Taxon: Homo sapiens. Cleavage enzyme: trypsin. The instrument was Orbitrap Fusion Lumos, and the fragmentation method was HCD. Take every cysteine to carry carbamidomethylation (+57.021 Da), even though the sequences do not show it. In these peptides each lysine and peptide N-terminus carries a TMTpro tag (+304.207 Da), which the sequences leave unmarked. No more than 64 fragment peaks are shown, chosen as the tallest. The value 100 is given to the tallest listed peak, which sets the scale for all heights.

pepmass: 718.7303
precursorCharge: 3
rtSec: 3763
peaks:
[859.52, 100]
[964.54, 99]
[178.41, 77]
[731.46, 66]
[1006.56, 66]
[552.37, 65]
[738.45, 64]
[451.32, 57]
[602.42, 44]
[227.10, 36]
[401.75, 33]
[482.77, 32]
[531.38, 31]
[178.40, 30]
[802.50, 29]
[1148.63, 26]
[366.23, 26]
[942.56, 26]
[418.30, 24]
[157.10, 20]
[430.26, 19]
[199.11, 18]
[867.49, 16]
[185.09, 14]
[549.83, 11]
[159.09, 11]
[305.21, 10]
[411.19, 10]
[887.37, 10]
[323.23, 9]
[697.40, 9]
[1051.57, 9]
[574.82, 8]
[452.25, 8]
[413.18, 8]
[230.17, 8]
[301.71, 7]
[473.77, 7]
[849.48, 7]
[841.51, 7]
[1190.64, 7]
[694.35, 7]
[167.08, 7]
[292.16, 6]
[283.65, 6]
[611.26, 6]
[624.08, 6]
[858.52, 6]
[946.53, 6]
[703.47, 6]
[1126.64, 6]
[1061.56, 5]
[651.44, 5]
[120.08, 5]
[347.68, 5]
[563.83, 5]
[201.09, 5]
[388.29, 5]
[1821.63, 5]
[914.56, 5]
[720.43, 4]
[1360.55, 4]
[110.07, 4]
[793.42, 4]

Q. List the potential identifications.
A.
#1 LLAEAGM(ox)PSPEWTK, probability 99%

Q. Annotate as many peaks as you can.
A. PS-CO internal = 157.10; immonium W = 159.09; PS-H2O internal = 167.08; PS internal = 185.09; PE-CO internal = 199.11; AE internal = 201.09; PE internal = 227.10; tag ion = 305.21; PSPE internal = 411.19; PEW internal = 413.18; b1 = 418.30; y1 = 451.32; y5-H2O++ = 473.77; y5++ = 482.77; b2 = 531.38; y2 = 552.37; y7++ = 574.82; b3 = 602.42; precursor-CH4SO+++ = 697.40; a4 = 703.47; y3-H2O = 720.43; b4 = 731.46; y3 = 738.45; b5 = 802.50; b6-H2O = 841.51; y4-H2O = 849.48; b6 = 859.52; y4 = 867.49; b7-CH4SO = 942.56; y5-H2O = 946.53; y5 = 964.54; b7 = 1006.56; y6 = 1051.57; b9-CH4SO = 1126.64; y7 = 1148.63; b9 = 1190.64

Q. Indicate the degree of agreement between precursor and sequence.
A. The m/z calculates to 718.7302, so the error is +0.1 ppm.

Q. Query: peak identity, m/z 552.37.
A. The signal at m/z 552.37 corresponds to y2, namely the last 2 residues (TK), charge 1+.

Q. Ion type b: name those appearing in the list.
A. b1, b2, b3, b4, b5, b6, b7 and b9.

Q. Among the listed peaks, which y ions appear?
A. y1, y2, y3, y4, y5, y6 and y7.